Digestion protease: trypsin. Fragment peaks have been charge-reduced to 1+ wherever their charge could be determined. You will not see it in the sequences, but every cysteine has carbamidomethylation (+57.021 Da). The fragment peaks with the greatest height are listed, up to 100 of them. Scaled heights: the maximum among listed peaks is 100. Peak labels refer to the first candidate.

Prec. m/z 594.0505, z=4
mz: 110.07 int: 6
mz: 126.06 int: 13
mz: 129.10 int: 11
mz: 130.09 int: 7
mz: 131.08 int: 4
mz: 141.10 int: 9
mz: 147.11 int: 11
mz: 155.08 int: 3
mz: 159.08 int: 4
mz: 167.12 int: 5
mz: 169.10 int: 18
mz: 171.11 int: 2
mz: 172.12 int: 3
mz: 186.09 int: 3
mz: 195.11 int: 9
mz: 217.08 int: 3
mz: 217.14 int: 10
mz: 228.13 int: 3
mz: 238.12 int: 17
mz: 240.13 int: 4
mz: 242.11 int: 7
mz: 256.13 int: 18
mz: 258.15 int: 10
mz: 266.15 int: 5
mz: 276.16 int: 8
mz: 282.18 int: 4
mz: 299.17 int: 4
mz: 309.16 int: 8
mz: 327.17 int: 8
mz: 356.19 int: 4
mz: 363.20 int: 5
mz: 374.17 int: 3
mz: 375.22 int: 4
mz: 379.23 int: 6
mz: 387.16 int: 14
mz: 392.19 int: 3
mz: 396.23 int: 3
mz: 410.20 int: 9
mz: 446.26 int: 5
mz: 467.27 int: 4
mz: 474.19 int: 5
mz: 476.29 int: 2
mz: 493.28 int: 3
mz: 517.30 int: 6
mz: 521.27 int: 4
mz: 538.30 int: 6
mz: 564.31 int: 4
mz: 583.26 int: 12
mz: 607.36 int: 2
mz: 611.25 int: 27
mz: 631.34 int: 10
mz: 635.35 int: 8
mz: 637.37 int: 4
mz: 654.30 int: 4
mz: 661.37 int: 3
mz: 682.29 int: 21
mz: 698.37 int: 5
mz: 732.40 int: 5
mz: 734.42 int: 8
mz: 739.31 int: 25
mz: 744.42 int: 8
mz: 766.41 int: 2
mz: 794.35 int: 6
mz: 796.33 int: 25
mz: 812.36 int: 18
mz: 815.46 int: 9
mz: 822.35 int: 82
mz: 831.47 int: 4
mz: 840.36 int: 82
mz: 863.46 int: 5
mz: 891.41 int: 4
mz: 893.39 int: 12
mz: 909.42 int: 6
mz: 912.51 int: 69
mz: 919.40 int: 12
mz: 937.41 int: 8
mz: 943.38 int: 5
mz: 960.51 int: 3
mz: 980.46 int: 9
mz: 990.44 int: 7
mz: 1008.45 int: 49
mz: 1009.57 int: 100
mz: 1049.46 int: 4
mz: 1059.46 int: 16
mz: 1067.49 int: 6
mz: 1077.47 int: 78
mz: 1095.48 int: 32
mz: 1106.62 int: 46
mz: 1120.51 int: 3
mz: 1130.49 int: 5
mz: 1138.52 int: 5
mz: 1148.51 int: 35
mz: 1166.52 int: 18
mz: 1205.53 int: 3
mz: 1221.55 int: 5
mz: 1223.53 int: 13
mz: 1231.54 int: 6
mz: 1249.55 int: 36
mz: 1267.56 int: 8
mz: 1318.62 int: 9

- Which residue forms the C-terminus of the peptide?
  The residue is lysine (K).

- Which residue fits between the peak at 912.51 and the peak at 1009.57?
  The observed gap, 97.06, agrees with the residue mass of proline (P), 97.05.

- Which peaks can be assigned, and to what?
  110.07 = Imm-H; 129.10 = y_1-H2O; 130.09 = y_1-NH3; 131.08 = internal-GT-CO; 141.10 = internal-PA-CO; 147.11 = y_1; 159.08 = internal-GT; 167.12 = internal-PP-CO; 169.10 = internal-PA; 171.11 = internal-AV; 186.09 = internal-NA; 195.11 = internal-PP; 228.13 = internal-IN; 238.12 = internal-GTP-H2O; 256.13 = internal-GTP; 258.15 = y_2-H2O; 266.15 = internal-PPA; 276.16 = y_2; 282.18 = internal-PAI; 299.17 = internal-AIN; 327.17 = internal-AGTP; 356.19 = internal-NAAV; 363.20 = internal-PPPA; 375.22 = y_3; 379.23 = internal-PPAI; 387.16 = b_3; 396.23 = internal-PAIN; 446.26 = y_4; 474.19 = b_4; 476.29 = internal-PPPAI; 493.28 = internal-PPAIN; 517.30 = y_5; 538.30 = internal-PAINAA; 564.31 = internal-PPAINA; 583.26 = a_5; 611.25 = b_5; 631.34 = y_6; 654.30 = a_6; 682.29 = b_6; 739.31 = b_7; 744.42 = y_7; 812.36 = a_8; 815.46 = y_8; 822.35 = b_8-H2O; 840.36 = b_8; 909.42 = a_9; 912.51 = y_9; 919.40 = b_9-H2O; 937.41 = b_9; 980.46 = a_10; 990.44 = b_10-H2O; 1008.45 = b_10; 1009.57 = y_10; 1067.49 = a_11; 1077.47 = b_11-H2O; 1095.48 = b_11; 1106.62 = y_11; 1138.52 = a_12; 1148.51 = b_12-H2O; 1166.52 = b_12; 1249.55 = b_13-H2O; 1267.56 = b_13

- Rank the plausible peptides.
  RDDSHAGTPASATPPPAINAAVEK 99%

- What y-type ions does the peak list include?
  y1, y2, y3, y4, y5, y6, y7, y8, y9, y10 and y11.